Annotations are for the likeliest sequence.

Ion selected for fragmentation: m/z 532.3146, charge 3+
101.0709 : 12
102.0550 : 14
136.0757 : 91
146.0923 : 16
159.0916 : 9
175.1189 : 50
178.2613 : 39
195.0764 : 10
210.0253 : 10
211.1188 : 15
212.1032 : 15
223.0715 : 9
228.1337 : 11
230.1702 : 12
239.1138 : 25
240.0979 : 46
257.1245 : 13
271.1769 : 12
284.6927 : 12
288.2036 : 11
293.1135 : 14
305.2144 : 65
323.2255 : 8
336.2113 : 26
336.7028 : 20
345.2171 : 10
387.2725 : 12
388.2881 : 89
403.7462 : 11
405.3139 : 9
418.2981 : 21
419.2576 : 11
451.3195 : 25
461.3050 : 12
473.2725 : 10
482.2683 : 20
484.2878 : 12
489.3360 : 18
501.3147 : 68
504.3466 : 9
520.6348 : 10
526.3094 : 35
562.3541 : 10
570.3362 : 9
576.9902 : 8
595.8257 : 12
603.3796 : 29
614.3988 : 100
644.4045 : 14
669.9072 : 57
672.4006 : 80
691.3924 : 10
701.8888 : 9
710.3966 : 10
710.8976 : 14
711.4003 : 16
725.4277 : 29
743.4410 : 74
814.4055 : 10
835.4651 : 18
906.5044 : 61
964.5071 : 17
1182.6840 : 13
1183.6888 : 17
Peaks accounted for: 101.07: a1, 102.06: imm(E), 136.08: imm(Y), 175.12: y1, 228.13: internal IN, 239.11: b2-H2O, 240.10: b2-NH3, 257.12: b2, 271.18: y2-NH3, 288.20: y2, 293.11: internal YE, 305.21: cleaved tag, 336.21: b3-H2O++, 336.70: b3-NH3++, 345.22: b3++, 387.27: y3, 482.27: b5-H2O++, 484.29: y4-NH3, 501.31: y4, 526.31: prec-H2O+++, 595.83: b7-H2O++, 614.40: y5, 669.91: y8++, 672.40: b3-NH3, 725.43: y6-H2O, 743.44: y6, 835.47: b4-NH3, 906.50: y7, 964.51: b5-NH3
Peptide matches:
- QQK[TMTpro]YEINVLR 0.99
Calculated mass: 1593.9163 Da | Share of listed intensity explained: 65% | Bonds covered: 8 of 9 | From protein: Troponin T, cardiac muscle (Tnnt2, P50752) | Organism: Mus musculus | Neutral mass: 1593.922 Da | Order not fixed by the main ion series: none

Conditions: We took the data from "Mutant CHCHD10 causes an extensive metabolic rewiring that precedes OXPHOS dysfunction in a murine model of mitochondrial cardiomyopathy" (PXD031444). In terms of species, the sample is from Mus musculus. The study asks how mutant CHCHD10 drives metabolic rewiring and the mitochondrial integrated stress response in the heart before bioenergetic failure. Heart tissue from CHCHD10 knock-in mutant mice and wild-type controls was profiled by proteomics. Experimental condition: material: heart. The peptides result from digestion with trypsin. Acquisition details: instrument Orbitrap Fusion Lumos, fragmentation HCD.